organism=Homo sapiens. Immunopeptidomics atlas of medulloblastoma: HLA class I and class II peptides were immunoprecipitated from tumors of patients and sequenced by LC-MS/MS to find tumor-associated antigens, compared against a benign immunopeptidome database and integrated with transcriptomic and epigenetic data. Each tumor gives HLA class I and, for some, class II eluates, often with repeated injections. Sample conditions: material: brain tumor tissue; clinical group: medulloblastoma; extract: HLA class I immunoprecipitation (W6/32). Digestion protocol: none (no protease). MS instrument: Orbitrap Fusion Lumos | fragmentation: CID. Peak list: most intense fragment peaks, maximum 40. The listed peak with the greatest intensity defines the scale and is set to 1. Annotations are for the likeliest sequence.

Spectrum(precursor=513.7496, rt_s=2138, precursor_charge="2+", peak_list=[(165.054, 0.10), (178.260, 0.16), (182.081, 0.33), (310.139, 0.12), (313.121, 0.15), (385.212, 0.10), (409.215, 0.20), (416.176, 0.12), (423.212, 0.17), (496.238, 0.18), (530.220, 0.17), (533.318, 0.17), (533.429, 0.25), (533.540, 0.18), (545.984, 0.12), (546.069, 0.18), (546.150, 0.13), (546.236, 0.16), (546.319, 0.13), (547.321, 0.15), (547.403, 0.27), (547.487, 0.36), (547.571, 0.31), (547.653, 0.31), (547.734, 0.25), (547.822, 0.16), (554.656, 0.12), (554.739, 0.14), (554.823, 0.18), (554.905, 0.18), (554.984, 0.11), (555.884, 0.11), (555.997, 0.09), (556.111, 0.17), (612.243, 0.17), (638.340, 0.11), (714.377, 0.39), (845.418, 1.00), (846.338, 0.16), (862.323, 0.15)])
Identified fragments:
182.081,y1 +Y
313.121,y2 +M
714.377,b7
845.418,b8 +M
423.212,b8(2+)
Putative peptide: VSDKGNLMY 90%
Monoisotopic mass: 1025.4852 Da | Mass error: -0.5 ppm | Matched intensity: 26% | Backbone bonds with an ion: 2 of 8 | Source protein: Glutamate receptor ionotropic, NMDA 2A (GRIN2A, Q12879) | Residues: 935-943 | Residues the ladder does not order: V1-L7
Further peaks fit a co-eluting peptide: ASDAANGMQY/2 at m/z 514.21, with y2 310.139, b5 416.176, b6 530.220, y5 612.243, b9 846.338